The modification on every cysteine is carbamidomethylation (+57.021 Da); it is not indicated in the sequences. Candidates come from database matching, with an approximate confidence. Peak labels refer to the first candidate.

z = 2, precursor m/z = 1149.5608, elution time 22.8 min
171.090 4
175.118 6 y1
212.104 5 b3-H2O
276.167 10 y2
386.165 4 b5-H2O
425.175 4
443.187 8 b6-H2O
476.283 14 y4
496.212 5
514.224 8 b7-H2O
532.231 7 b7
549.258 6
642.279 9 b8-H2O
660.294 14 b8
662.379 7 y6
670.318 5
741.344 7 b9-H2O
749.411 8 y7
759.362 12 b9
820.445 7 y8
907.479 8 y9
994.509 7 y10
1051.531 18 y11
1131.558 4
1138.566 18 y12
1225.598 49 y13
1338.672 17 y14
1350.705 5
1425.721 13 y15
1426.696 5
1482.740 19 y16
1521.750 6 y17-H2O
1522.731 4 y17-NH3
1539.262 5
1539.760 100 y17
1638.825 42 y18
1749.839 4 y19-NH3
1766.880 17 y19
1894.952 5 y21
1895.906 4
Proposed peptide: ASASSGAQVGGSISSGSSASSVTVTR [0.99]
PTMs: none
Calculated mass: 2297.1095 Da
Matched intensity: 91%
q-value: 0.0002
Protein's organism: Bos taurus

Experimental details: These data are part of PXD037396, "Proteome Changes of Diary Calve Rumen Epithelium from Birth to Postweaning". The analysed material came from Bos taurus. The peptides result from digestion with trypsin. For these measurements the instrument was Q Exactive HF and fragmentation was done by HCD.